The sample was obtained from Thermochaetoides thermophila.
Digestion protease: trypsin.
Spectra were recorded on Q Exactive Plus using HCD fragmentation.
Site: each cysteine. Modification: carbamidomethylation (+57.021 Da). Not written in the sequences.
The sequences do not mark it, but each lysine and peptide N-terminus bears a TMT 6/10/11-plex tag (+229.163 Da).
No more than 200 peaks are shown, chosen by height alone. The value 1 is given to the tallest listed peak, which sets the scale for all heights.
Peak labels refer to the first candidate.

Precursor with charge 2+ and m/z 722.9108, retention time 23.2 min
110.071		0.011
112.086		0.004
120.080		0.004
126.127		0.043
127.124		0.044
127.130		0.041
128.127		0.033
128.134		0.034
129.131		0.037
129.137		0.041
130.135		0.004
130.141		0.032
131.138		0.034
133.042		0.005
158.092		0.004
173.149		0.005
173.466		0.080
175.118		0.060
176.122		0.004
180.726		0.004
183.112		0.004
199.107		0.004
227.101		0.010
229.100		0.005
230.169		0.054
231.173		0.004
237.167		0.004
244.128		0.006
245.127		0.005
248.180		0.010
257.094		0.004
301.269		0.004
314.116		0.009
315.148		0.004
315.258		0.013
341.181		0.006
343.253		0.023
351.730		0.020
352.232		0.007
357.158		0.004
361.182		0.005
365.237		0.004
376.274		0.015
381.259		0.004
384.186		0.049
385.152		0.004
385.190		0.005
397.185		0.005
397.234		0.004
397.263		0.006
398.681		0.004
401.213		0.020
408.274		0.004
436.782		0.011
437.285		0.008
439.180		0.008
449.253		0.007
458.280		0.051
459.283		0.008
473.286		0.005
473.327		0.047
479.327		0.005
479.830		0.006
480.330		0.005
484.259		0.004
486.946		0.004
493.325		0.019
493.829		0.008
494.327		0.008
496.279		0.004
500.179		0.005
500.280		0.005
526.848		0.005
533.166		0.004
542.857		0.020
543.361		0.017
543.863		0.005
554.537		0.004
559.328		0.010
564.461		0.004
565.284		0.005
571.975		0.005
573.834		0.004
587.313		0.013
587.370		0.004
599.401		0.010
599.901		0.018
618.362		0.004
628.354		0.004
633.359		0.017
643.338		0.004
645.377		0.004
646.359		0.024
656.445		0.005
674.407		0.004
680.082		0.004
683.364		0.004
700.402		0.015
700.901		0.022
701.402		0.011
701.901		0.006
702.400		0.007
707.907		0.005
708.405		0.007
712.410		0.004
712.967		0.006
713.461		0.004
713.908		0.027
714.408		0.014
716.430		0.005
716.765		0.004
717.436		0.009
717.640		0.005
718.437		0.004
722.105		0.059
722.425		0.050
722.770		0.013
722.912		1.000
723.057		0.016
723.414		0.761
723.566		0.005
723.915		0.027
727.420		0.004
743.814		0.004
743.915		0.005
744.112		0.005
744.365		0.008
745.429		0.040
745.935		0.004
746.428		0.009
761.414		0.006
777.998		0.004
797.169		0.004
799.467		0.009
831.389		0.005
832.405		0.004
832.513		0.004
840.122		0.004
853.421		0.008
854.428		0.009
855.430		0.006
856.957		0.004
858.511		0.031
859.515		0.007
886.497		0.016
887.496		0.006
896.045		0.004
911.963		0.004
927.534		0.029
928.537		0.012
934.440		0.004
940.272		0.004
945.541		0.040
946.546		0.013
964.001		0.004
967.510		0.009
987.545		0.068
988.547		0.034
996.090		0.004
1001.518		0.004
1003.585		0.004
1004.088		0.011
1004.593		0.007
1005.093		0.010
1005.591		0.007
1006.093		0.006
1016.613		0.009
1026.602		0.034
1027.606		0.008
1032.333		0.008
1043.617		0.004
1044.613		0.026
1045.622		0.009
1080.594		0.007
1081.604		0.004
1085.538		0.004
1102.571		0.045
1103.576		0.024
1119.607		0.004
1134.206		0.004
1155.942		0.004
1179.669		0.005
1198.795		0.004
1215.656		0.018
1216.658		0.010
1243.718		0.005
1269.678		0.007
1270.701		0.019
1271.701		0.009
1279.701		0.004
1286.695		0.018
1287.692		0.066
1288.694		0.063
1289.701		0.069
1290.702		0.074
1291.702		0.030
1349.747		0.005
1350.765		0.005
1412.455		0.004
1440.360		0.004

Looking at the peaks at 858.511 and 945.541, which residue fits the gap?
The peaks are 87.030 apart, matching serine (S) with residue mass 87.032.

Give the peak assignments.
y1 +R 175.118, y3 +PE 401.213, y4 +V 500.280, y5 +S 587.313, y6 +L 700.402, y7 +V 799.467, y8 +S 886.497, y9 +T 987.545, y10 +D 1102.571, b1 +L 343.253, b2 +D 458.280, b3 +T 559.328, b4 +S 646.359, b5 +V 745.429, b6 +L 858.511, b7 +S 945.541, b8 +V 1044.613, b10 +PE 1270.701, y1-NH3 158.092, y3-NH3 384.186, y6-NH3 683.364, y10-NH3 1085.538, b4-H2O 628.354, b5-H2O 727.420, b7-H2O 927.534, b8-H2O 1026.602, a1 315.258, a4 618.362, a5 717.436, a8 1016.613, parent-H2O^2+ 713.908, parent^2+ 722.912, int(PE-CO) 199.107, int(PE) 227.101, R-NH3 immonium 112.086, cleaved tag 230.169, tag reporter 126.127, tag reporter 127.124, tag reporter 127.130, tag reporter 128.127, tag reporter 128.134, tag reporter 129.131, tag reporter 129.137, tag reporter 130.135, tag reporter 130.141, tag reporter 131.138, y1 iso1 176.122, cleaved tag iso1 231.173, y3-NH3 iso1 385.190, b2 iso1 459.283, y6 iso1 701.402, y6 iso2 702.400, parent-H2O^2+ iso1 714.408, a5 iso1 718.437, parent^2+ iso1 723.414, parent^2+ iso2 723.915, b5 iso1 746.428, b6 iso1 859.515, y8 iso1 887.496, b7-H2O iso1 928.537, b7 iso1 946.546, y9 iso1 988.547, b8-H2O iso1 1027.606, b8 iso1 1045.622, y10 iso1 1103.576, b10 iso1 1271.701

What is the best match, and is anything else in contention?
LDTSVLSVPER (high, 99%)

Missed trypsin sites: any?
No missed cleavages.

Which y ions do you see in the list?
y1, y3, y4, y5, y6, y7, y8, y9 and y10.